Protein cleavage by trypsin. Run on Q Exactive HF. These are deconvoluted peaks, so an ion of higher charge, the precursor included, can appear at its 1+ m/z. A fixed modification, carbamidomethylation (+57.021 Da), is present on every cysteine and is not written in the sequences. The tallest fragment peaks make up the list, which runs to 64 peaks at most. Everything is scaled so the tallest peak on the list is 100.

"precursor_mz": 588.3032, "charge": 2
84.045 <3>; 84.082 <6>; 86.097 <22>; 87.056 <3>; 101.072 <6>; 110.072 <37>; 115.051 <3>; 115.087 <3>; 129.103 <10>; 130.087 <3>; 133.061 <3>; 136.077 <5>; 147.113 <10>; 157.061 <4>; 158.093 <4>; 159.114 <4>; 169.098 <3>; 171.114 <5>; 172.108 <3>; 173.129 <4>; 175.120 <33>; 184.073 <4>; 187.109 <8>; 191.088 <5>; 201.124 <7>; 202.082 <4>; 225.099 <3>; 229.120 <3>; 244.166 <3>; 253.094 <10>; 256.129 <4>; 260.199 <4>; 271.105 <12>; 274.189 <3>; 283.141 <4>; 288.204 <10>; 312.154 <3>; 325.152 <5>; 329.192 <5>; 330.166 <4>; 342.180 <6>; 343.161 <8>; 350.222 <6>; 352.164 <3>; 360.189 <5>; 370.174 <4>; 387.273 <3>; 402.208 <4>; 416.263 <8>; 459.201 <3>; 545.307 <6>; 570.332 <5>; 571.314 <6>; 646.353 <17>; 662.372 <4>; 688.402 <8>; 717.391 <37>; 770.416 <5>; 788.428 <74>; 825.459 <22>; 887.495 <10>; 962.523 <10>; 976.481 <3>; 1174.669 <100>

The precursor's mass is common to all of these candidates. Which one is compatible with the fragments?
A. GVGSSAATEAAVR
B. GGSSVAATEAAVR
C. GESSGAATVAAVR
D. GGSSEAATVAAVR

Answer: B, GGSSVAATEAAVR.

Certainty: 99%
Matched peaks:
- imm. E-H2O, 84.045
- a2, 87.056
- b2, 115.051
- y1-NH3, 158.093
- y1, 175.120
- b3-H2O, 184.073
- b3, 202.082
- b4-H2O, 271.105
- y2, 274.189
- b5-H2O, 370.174
- y4, 416.263
- y5, 545.307
- y6, 646.353
- y7, 717.391
- y8-H2O, 770.416
- y8, 788.428
- y9, 887.495